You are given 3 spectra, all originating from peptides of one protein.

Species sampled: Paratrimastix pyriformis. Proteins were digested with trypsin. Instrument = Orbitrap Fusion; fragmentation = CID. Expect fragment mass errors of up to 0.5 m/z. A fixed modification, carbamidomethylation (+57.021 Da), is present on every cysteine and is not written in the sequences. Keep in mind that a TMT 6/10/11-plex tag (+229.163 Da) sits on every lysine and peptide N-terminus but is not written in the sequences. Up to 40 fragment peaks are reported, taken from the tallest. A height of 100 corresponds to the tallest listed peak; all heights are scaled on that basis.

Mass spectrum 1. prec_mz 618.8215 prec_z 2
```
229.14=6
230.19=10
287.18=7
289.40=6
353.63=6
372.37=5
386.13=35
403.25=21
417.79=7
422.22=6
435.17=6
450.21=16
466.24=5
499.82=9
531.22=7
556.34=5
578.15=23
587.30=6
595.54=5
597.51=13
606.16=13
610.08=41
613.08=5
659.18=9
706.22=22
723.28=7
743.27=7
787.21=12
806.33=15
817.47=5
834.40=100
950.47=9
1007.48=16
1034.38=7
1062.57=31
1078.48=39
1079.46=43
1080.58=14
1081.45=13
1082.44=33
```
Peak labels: {"y3": 403.25, "y4": 531.22, "y5": 659.18, "y6": 787.21, "y7": 950.47, "b1": 287.18, "b2": 450.21, "b3": 578.15, "b4": 706.22, "b5": 834.40, "b7": 1062.57, "y3-17": 386.13, "b5-17": 817.47, "a2": 422.22, "a5": 806.33, "precursor-18(2+)": 610.08}
Peptide: GYQQQPMR (prob. 99%)

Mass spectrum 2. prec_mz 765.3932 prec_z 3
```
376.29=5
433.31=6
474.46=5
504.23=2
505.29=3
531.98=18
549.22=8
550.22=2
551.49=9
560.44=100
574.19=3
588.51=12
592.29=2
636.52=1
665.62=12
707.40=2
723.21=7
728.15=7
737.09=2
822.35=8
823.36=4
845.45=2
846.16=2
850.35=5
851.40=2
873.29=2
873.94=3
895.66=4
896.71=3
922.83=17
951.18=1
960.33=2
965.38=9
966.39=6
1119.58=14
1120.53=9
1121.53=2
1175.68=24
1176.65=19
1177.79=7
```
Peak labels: {"y1": 376.29, "y2": 505.29, "y3": 592.29, "y4": 707.40, "y5": 822.35, "y8": 1119.58, "y8(2+)": 560.44, "y10(2+)": 665.62, "b3": 549.22, "b6": 850.35, "b7": 965.38, "b8(2+)": 531.98, "b9": 1175.68, "b9(2+)": 588.51, "b12(2+)": 737.09, "b15(2+)": 895.66, "y8-18(2+)": 551.49, "b3 M+1": 550.22, "y5 M+1": 823.36, "b6 M+1": 851.40, "b7 M+1": 966.39, "y8 M+1": 1120.53, "b9 M+1": 1176.65}
Peptide: TSMPGFDPIPSLDDSEK (prob. 99%)

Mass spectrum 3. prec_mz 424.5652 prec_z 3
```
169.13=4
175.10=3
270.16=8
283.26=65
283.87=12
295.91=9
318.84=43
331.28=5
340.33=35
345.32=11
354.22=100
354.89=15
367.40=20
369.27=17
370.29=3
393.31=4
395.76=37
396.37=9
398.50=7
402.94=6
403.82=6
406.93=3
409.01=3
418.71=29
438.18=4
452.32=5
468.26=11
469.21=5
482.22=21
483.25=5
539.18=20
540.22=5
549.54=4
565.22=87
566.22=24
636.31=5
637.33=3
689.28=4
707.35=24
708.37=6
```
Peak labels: {"y1": 175.10, "y3": 369.27, "y4": 468.26, "y5": 565.22, "y5(2+)": 283.26, "y8(2+)": 395.76, "b2": 482.22, "b3": 539.18, "b3(2+)": 270.16, "b5": 707.35, "b5(2+)": 354.22, "b6(2+)": 402.94, "b7(2+)": 452.32, "b9(2+)": 549.54, "b5-18(2+)": 345.32, "y6(2+) or b4(2+)": 318.84, "y7(2+) or b1": 367.40, "precursor-18(3+)": 418.71, "y3 M+1": 370.29, "b2 M+1": 483.25, "b3 M+1": 540.22, "y5 M+1": 566.22, "b5 M+1": 708.37}
Peptide: HDGPAPVGHR (prob. 99%)

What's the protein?
PPM-type phosphatase domain-containing protein (PAPYR_430, A0ABQ8UVP2).

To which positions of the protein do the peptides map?
GYQQQPMR (11-18), TSMPGFDPIPSLDDSEK (53-69), HDGPAPVGHR (646-655).

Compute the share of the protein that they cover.
In residues: 35 of 774, or 5%.